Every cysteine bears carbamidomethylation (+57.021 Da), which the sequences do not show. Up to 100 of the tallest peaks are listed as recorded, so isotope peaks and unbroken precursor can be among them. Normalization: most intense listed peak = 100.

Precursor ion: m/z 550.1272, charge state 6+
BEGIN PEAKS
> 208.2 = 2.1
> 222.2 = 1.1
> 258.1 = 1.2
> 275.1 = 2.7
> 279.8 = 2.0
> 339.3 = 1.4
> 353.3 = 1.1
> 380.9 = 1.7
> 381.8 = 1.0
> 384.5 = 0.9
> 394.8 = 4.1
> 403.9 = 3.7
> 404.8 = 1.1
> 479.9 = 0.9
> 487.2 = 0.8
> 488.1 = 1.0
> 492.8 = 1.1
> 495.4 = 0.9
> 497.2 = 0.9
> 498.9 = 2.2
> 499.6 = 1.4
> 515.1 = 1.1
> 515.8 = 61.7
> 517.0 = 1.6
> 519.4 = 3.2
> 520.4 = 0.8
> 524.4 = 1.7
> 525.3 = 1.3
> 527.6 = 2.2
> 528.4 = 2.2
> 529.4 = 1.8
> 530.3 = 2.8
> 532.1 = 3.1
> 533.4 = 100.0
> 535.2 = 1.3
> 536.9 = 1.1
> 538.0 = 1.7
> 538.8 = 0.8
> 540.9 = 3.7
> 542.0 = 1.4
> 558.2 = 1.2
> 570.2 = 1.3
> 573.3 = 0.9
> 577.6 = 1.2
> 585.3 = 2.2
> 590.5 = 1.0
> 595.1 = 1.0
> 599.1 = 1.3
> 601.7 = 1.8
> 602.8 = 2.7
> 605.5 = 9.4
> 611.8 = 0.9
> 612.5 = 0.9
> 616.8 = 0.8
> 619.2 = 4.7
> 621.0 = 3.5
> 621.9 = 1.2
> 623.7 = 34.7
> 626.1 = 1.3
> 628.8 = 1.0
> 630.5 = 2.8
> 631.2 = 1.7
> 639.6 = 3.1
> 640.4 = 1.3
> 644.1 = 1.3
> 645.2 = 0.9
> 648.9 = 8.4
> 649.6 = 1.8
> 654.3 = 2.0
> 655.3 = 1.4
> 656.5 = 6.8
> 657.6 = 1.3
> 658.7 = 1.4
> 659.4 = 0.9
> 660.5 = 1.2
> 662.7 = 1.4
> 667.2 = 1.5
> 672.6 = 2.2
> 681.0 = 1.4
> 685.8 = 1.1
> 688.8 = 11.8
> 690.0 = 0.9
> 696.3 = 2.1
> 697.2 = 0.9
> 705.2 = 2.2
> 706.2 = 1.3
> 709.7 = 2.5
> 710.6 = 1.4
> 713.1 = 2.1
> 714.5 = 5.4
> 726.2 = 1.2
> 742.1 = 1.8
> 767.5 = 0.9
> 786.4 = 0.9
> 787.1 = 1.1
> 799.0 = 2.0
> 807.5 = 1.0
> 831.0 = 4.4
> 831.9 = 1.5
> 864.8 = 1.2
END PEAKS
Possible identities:
1. HHPADFTPAVHASLDKFLASVSTVLTSKYR [50%]
2. HHPADFTPAVHASLDKFIASVSTVLTSKYR [50%]
I/L variants: identical fragment masses.
Peak labels, taking the likeliest candidate: b2 at 275.1, b15^3+ at 533.4, b11^2+ or y16^3+ at 605.5, y11^2+ at 621.0, b6 at 705.2, b6 isotope at 706.2, y13^2+ at 713.1, b15^2+ at 799.0

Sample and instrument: Cleavage enzyme: trypsin. Dissociation method: CID. MS2 resolution: low (0.5 m/z tolerance).